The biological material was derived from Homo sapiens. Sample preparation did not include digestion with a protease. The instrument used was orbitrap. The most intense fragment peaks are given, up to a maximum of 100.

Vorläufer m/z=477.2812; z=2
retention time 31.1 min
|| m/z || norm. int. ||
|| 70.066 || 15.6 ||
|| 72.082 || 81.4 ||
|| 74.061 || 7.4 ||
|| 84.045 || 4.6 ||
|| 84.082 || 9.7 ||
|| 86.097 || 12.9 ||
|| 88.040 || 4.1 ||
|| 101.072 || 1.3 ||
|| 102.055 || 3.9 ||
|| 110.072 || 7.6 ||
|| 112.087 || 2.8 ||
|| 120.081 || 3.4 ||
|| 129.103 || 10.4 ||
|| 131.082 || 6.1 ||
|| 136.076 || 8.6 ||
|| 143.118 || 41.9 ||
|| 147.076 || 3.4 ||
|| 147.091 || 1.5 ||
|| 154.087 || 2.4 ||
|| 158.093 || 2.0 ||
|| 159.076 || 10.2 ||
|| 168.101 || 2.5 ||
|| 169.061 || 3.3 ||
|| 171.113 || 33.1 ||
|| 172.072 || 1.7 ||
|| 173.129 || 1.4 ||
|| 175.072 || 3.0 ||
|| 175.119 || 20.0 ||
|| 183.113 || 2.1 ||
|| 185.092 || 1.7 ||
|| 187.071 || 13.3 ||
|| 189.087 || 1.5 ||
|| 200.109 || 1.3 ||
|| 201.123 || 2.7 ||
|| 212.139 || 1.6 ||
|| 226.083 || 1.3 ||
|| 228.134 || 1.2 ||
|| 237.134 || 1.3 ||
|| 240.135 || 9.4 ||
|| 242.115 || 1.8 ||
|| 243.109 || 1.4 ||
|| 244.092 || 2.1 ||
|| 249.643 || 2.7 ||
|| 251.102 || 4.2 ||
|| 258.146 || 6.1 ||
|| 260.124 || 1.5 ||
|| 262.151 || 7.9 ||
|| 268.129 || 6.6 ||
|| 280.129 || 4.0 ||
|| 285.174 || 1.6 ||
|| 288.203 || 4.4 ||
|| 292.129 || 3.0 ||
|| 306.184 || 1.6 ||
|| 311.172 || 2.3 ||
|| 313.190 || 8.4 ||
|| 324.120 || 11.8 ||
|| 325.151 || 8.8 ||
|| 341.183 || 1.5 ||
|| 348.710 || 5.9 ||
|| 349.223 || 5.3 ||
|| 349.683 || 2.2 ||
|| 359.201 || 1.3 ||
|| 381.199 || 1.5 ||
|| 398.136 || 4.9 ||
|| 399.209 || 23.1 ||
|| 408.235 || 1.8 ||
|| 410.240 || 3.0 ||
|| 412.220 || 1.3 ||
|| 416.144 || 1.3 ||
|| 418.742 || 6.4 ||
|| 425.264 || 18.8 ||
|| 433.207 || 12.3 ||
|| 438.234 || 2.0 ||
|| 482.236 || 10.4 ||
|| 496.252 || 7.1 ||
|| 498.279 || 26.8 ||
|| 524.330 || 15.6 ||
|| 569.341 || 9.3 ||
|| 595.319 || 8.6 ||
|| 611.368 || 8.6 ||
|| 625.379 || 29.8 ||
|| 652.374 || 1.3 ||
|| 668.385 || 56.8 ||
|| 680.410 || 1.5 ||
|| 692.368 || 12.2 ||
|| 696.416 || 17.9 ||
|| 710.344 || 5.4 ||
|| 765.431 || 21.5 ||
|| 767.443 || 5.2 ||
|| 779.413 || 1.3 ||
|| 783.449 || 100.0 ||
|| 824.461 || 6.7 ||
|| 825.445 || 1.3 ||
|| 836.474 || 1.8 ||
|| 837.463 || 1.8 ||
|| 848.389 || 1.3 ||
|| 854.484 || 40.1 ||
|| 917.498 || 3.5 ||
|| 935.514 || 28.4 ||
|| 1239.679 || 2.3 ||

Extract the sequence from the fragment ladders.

The precursor ion (m/z 477.2812, charge 2+) has a neutral mass of 952.548 Da.

y series | from C-terminus | start H2O + H+ (19.018):
y1 175.119: +156.101 = R
y2 288.203: +113.084 = L/I
y3 425.264: +137.061 = H
y4 524.330: +99.066 = V
y5 625.379: +101.049 = T
y6 696.416: +71.037 = A
y7 783.449: +87.033 = S
y8 854.484: +71.035 = A
Subtract the last y ion from the whole peptide (MH+): 99.07 = V

b ions, from the N-terminus, starting at a proton (1.007):
b2 171.113: +170.106 = a gap consistent with A + V, or G + L/I
b3 258.146: +87.033 = S

Peptide: VASATVHIR | calculated mass: 952.545 Da. Caveat: nothing in these steps tells L from I.

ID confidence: almost certain
Interpreted peaks: 783.449 = y7+; 72.082 = imm. V; 143.118 = a2+; 854.484 = y8+; 171.113 = b2+; 625.379 = y5+; 765.431 = y7-H2O+; 175.119 = y1+; 425.264 = y3+; 696.416 = y6+; 524.330 = y4+; 86.097 = imm. L/I; 159.076 = internal AS; 240.135 = b3-H2O+; 313.190 = y5++; 110.072 = imm. H; 74.061 = imm. T; 418.742 = y8-H2O++; 131.082 = internal AS-CO; 258.146 = b3+; 348.710 = y6++; 288.203 = y2+; 112.087 = imm. R-NH3; 201.123 = internal TV; 311.172 = b4-H2O+; 183.113 = internal TV-H2O; 158.093 = y1-NH3+; 836.474 = y8-H2O+; 837.463 = y8-NH3+; 408.235 = y3-NH3+; 242.115 = internal SAT-H2O; 260.124 = internal SAT; 173.129 = internal TV-CO; 412.220 = b5-H2O+; 237.134 = internal VH